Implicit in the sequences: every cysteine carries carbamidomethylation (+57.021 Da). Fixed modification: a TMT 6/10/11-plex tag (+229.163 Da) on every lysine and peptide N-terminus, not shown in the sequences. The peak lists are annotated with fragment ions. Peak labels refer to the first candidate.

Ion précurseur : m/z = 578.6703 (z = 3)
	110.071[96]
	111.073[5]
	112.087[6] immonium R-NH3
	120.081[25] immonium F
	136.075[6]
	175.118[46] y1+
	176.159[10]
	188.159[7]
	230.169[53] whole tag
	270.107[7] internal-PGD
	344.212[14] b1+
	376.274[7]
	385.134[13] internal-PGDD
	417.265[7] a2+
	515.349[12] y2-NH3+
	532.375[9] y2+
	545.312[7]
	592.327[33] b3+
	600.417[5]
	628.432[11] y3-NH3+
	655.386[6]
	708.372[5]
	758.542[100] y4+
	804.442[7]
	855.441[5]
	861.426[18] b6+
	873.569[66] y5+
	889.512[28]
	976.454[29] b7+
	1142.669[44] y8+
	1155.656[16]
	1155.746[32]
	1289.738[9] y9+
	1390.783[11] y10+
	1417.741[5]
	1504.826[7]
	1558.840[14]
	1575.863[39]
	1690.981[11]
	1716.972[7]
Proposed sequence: NTFPGDDLLKR
Confidence: 0.99
Mods: only the fixed ones
Elemental formula: C72[13C]8H130N18[15N]2O22
Mass error: +0.8 ppm
Cleavages seen: 7 of 10
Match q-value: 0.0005
Neutral mass: 1732.989 Da
Residues the ladder does not order: P4-D6

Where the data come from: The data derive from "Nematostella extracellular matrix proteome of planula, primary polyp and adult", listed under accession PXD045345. organism=Nematostella vectensis. Sample details: material: decellularized mesoglea (extracellular matrix). Digestion: trypsin. Mass spectrometer: Q Exactive.